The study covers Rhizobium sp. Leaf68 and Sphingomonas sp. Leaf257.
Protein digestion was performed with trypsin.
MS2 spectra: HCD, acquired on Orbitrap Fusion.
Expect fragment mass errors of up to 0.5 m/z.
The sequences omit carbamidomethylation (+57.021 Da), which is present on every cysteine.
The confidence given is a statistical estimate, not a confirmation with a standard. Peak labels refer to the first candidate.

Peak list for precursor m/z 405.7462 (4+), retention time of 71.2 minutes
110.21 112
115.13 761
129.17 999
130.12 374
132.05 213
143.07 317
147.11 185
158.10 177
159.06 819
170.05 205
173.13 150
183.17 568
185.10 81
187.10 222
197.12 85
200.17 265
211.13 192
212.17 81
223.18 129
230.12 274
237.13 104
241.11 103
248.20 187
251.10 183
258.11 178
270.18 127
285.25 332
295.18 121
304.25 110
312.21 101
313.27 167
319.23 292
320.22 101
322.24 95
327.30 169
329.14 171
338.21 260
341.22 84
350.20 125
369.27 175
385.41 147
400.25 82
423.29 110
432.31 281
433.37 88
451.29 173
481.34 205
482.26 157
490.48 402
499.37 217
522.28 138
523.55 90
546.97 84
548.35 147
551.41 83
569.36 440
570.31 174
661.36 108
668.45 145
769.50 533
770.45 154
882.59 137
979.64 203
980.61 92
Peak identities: y1 (147.11), y2 (248.20), y3 (319.23), y4 (432.31), y5 (569.36), y5^2 (285.25), y6 (668.45), y7 (769.50), y7^2 (385.41), y8 (882.59), y9 (979.64), y9^2 (490.48), y10^2 (546.97), b2 (143.07), b3 (329.14), b4 (400.25), y1-H2O (129.17), y5-H2O (551.41), a2 (115.13), imm H (110.21), imm W (159.06), y4 iso1 (433.37), y5 iso1 (570.31), y7 iso1 (770.45), y9 iso1 (980.61)
Match: AAWAKLPITVHIATK (0.99)
Chemical formula: C77H126N20O18; Precursor error: -0.1 ppm; Intensity explained: 52%; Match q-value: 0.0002